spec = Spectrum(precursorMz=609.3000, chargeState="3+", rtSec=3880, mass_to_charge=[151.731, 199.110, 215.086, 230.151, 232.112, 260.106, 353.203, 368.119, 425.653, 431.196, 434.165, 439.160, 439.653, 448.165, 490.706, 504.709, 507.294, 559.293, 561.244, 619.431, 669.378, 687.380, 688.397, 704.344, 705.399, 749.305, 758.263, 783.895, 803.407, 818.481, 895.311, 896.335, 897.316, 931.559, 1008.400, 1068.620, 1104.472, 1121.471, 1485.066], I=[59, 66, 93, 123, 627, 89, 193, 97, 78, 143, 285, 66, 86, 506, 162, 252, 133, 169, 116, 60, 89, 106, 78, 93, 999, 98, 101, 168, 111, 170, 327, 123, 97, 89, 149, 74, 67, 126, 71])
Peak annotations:
| m/z | ion |
|---|---|
| 507.294 | y4 |
| 705.399 | y6 |
| 353.203 | y6²⁺ |
| 818.481 | y7 |
| 931.559 | y8 |
| 1068.620 | y9 |
| 783.895 | y13²⁺ |
| 260.106 | b2 |
| 758.263 | b6 |
| 895.311 | b7 |
| 448.165 | b7²⁺ |
| 1008.400 | b8 |
| 504.709 | b8²⁺ |
| 1121.471 | b9 |
| 561.244 | b9²⁺ |
| 687.380 | y6-H2O |
| 439.160 | b7-H2O²⁺ |
| 232.112 | a2 |
| 199.110 | internal PT |
| 230.151 | internal TK |
| 368.119 | internal DDH |
| 431.196 | internal PTMT |
| 559.293 | internal PTMTK |
Candidate peptides:
1) C(+57.02)VDDHMHLIPTMTKK	0.90
Mods: carbamidomethylation on C1; Mass error: +5.3 ppm; Bonds covered: 6 of 14; Source protein: Protein FAM136A (FAM136A, Q96C01); Position in protein: 114-128; Species: Homo sapiens; Observed mass: 1824.878 Da

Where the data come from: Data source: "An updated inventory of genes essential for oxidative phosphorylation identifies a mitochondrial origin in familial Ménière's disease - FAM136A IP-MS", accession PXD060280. The sample was obtained from Homo sapiens. Enzymatic digestion was performed using trypsin. Fragmentation by HCD; spectra measured on Orbitrap Exploris 480.